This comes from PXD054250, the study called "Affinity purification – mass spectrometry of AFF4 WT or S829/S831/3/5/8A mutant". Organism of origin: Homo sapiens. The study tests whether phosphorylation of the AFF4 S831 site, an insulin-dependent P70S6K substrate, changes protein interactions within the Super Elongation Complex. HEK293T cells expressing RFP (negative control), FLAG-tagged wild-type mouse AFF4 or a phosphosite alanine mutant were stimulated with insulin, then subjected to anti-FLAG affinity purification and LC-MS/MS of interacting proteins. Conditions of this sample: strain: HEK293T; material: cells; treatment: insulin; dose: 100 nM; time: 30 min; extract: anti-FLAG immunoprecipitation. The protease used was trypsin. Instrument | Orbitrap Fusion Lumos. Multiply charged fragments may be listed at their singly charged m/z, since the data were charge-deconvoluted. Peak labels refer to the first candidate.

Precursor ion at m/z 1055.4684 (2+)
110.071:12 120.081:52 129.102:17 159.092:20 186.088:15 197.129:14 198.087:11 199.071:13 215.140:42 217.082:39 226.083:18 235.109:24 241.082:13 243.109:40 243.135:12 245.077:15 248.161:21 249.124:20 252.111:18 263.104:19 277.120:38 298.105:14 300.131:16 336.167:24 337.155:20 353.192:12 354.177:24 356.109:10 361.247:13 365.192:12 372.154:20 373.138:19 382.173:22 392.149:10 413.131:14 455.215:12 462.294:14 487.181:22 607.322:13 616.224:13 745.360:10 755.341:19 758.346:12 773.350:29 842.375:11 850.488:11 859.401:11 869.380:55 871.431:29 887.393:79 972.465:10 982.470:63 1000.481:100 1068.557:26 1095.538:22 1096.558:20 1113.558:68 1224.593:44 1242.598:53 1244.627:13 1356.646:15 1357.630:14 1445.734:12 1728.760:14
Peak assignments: {"243.135": "b2", "773.350": "b6", "887.393": "b7", "1000.481": "b8", "1113.558": "b9", "1242.598": "b10", "1356.646": "b12", "1728.760": "b15", "217.082": "y2-H2O", "455.215": "b4-H2O", "755.341": "b6-H2O", "869.380": "b7-H2O", "982.470": "b8-H2O", "1095.538": "b9-H2O", "1224.593": "b10-H2O", "215.140": "a2", "859.401": "a7", "186.088": "int GQ", "235.109": "int DF-CO", "243.109": "int GGQ", "245.077": "int ED", "249.124": "int FE-CO", "252.111": "int HN", "263.104": "int DF", "277.120": "int FE", "365.192": "int HNL", "372.154": "int EGGQ", "373.138": "int QED", "392.149": "int EDF", "110.071": "imm. H", "120.081": "imm. F"}
Peptide call: EIETYHNLLEGGQEDFES
Probability: 0.90
Calculated monoisotopic mass: 2108.9175 Da; Mass error: +2.3 ppm; Bond coverage: 8 of 17; Protein match: Keratin, type I cytoskeletal 9 (KRT9, P35527); Residues: 450-467; Observed mass: 2108.922 Da; Residues the ladder does not order: E1-I2, E3-H6, Q13-D15, F16-S18